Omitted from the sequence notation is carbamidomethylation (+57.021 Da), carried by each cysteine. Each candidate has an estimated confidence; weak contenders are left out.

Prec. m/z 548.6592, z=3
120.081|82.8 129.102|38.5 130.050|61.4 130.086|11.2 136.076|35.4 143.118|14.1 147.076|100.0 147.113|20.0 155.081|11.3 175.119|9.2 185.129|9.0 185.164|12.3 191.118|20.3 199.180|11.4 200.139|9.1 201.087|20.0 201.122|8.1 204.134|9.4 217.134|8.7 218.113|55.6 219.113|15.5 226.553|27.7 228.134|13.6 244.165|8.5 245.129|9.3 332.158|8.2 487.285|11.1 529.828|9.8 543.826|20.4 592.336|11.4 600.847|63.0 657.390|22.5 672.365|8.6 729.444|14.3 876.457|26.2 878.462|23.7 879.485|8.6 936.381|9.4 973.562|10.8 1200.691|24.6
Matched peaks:
147.08  y1
218.11  y2
729.44  b6
973.56  b8
487.29  b8^2+
543.83  b9^2+
1200.69  b10
600.85  b10^2+
657.39  b11^2+
130.05  y1-NH3
201.09  y2-NH3
592.34  b10-NH3^2+
185.13  IA internal
200.14  LN-CO internal
217.13  PF-CO internal
228.13  LN internal
245.13  PF internal
332.16  PYA internal
120.08  imm F
136.08  imm Y
Suggested sequence: LKRPYAPFLNIIAQ 0.98
Molecular formula: C79H126N20O18
Precursor error: -0.1 ppm
Backbone bonds with an ion: 7 of 13
Protein: ABC-type dipeptide transport system, periplasmic component (Ferpe_0304, H9UAA2)
Location: 196-209
Order not fixed by the main ion series: L1-A6, P7-F8

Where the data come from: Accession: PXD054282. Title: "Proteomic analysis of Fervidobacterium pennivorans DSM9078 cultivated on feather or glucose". Taxonomy: Fervidobacterium pennivorans DSM 9078. Experimental condition: strain: DSM 9078; genome: CP003260. Protein cleavage by trypsin. Instrument = Orbitrap Exploris 480.